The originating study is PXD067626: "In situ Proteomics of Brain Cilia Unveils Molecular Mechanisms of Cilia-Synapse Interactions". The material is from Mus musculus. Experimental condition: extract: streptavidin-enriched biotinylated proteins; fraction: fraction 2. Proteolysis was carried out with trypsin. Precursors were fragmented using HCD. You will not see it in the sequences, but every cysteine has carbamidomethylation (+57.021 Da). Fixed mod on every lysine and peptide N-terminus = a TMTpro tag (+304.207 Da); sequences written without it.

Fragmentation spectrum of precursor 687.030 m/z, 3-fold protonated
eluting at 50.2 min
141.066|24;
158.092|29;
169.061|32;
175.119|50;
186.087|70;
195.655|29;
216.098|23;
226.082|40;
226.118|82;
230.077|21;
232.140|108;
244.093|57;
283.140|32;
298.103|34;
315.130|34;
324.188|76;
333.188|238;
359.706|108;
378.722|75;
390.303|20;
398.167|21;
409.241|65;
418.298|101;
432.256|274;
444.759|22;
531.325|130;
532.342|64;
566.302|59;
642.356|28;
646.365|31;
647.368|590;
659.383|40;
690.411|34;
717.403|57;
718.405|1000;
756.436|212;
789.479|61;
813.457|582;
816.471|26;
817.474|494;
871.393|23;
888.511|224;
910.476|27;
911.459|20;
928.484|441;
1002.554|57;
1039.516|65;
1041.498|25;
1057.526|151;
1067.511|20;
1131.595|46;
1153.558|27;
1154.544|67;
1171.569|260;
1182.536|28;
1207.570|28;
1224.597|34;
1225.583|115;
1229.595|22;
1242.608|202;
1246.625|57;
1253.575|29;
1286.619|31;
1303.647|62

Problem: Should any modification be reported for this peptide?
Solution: Negative.

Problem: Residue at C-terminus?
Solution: That is arginine (R).

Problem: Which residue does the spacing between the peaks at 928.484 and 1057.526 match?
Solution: The gap amounts to 129.042; the matching residue is glutamate (E) at residue mass 129.043.

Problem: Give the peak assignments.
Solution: y1-NH3 158.092 | y1 175.119 | int. AN 186.087 | int. NE-CO 216.098 | int. NE-H2O 226.082 | int. PQ 226.118 | int. ND 230.077 | y2 232.140 | int. NE 244.093 | int. GPQ 283.140 | int. ANE 315.130 | y3 333.188 | y7^2 378.722 | a1 390.303 | int. DGPQ 398.167 | b1 418.298 | y4 432.256 | y5 531.325 | b2 532.342 | y6-NH3 642.356 | b3 647.368 | y6 659.383 | a4 690.411 | b4 718.405 | y7 756.436 | a5 789.479 | y8 813.457 | b5 817.474 | b6 888.511 | y9-H2O 910.476 | y9-NH3 911.459 | y9 928.484 | b7 1002.554 | y10-H2O 1039.516 | y10 1057.526 | b8 1131.595 | y11-H2O 1153.558 | y11-NH3 1154.544 | y11 1171.569 | y12-H2O 1224.597 | y12-NH3 1225.583 | b9-NH3 1229.595 | y12 1242.608 | b9 1246.625 | b10-NH3 1286.619 | b10 1303.647

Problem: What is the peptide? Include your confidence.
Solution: INDAVANEDGPQVVTGR
Est. probability: 99%

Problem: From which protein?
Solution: Membrane-associated phosphatidylinositol transfer protein 2 (Pitpnm2, Q6ZPQ6), residues 993 to 1009.

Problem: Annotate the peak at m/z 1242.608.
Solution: The signal at m/z 1242.608 corresponds to y12, namely the last 12 residues (ANEDGPQVVTGR), charge 1+.

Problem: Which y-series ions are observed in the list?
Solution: y1, y2, y3, y4, y5, y6, y7, y8, y9, y10, y11 and y12.

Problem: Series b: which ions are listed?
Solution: b1, b2, b3, b4, b5, b6, b7, b8, b9 and b10.